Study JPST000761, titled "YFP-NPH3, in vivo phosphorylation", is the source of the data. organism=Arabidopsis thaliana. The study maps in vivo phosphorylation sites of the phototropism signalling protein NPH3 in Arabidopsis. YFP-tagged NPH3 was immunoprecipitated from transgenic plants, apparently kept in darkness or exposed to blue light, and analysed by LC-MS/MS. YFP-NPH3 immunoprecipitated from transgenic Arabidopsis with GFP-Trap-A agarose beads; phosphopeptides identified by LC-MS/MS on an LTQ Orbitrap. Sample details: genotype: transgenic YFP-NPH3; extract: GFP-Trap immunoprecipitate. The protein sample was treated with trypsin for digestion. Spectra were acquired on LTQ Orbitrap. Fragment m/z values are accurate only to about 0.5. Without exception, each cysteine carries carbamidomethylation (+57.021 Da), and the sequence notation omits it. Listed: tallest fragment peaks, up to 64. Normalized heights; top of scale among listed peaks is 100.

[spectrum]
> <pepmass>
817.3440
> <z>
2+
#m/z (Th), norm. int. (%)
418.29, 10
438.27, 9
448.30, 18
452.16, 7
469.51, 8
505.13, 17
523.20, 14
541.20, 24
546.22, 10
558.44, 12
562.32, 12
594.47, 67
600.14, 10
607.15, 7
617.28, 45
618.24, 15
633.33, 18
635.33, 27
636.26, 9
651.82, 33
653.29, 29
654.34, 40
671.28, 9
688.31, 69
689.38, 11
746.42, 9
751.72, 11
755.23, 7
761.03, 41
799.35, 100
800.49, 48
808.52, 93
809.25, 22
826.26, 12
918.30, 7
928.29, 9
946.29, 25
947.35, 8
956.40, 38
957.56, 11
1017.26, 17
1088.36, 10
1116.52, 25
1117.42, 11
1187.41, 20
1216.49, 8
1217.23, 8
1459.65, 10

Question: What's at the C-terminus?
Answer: It is arginine (R).

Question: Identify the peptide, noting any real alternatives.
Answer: LSMDACMHAAQNER
Confidence: almost certain

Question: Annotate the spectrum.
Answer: 418.29 y3, 546.22 y4, 617.28 y5, 688.31 y6, 956.40 y8, 1116.52 y9, 1187.41 y10, 594.47 y10++, 651.82 y11++, 761.03 y13++, 809.25 b7, 946.29 b8, 1017.26 b9, 1088.36 b10, 1216.49 b11, 1459.65 b13, 671.28 y6-NH3, 751.72 y13-H2O++, 928.29 b8-H2O, 918.30 a8, 808.52 precursor-H2O++, 618.24 y5 M+1, 689.38 y6 M+1, 947.35 b8 M+1, 957.56 y8 M+1, 1117.42 y9 M+1

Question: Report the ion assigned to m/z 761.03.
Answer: For m/z 761.03, the assignment is y13++: the last 13 residues (SMDACMHAAQNER), charge 2+.